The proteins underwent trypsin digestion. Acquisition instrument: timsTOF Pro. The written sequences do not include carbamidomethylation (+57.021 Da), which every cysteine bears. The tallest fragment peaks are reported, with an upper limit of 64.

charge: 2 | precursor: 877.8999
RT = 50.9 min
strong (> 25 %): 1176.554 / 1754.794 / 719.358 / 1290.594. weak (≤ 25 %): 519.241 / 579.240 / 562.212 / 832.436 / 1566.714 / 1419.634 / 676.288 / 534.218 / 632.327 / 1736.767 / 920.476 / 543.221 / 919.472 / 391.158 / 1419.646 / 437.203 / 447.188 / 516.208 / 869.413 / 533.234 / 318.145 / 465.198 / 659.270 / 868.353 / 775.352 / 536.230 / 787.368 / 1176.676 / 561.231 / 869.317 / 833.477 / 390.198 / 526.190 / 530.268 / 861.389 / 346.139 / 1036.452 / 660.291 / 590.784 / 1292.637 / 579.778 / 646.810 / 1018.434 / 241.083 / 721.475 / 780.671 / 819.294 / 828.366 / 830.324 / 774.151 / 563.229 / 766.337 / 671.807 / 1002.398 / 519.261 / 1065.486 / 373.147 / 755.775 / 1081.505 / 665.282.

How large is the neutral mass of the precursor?
With 1.00728 as the proton mass, (m/z − 1.00728) × 2 = 1753.785 Da.

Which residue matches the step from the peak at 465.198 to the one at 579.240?
Gap of 114.042 observed, consistent with residue mass 114.043 for asparagine (N).

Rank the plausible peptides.
TSFENPCSLSIENEK
ID confidence: confident

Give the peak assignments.
390.20: y3+, 519.24: y4+, 632.33: y5+, 719.36: y6+, 832.44: y7+, 919.47: y8+, 1176.55: y10+, 1290.59: y11+, 1419.65: y12+, 1566.71: y13+, 465.20: b4+, 579.24: b5+, 676.29: b6+, 1036.45: b9+, 579.78: y10-H2O++, 775.35: y13-NH3++, 318.15: b3-H2O+, 447.19: b4-H2O+, 561.23: b5-H2O+, 562.21: b5-NH3+, 659.27: b6-NH3+, 819.29: b7-NH3+, 1018.43: b9-H2O+, 437.20: a4+, 1754.79: parent+, 373.15: internal FEN-H2O, 391.16: internal FEN, 920.48: y8+ iso1